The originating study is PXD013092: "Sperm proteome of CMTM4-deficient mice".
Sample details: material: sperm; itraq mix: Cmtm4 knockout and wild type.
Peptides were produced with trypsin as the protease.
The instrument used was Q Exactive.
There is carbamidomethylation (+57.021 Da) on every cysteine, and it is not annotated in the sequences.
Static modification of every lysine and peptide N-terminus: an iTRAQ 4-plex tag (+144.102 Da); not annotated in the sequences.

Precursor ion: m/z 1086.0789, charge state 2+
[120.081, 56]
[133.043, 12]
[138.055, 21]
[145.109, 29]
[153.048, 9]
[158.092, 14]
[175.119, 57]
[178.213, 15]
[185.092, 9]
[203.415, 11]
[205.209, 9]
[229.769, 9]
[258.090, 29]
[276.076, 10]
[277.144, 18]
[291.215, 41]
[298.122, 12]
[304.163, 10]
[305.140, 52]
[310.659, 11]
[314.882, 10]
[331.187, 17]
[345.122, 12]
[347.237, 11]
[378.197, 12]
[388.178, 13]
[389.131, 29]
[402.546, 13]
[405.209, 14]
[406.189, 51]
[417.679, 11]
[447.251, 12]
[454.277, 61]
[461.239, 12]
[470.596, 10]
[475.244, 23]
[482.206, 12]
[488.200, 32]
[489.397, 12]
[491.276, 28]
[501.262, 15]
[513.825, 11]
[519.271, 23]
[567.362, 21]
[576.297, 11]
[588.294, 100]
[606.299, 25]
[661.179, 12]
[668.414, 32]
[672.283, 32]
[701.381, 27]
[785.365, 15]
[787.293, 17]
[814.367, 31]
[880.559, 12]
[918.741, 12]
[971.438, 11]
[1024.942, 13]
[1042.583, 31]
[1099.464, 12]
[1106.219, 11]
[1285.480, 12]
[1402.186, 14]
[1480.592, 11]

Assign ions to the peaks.
291.215 = y1 +K, 454.277 = y2 +Y, 567.362 = y3 +I, 668.414 = y4 +T, 880.559 = y6 +VI, 305.140 = b1 +C, 406.189 = b2 +T, 519.271 = b3 +I, 606.299 = b4 +S, 388.178 = b2-H2O, 501.262 = b3-H2O, 588.294 = b4-H2O, 701.381 = b5-H2O, 277.144 = a1, 378.197 = a2, 491.276 = a3, 345.122 = internal-SPC, 389.131 = internal-PCM, 488.200 = internal-PCMV, 672.283 = internal-PSPCMV, 133.043 = C(cam) immonium, 145.109 = tag ion

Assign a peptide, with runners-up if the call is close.
CTISLPSPCMVITIYK
Estimated confidence: 99%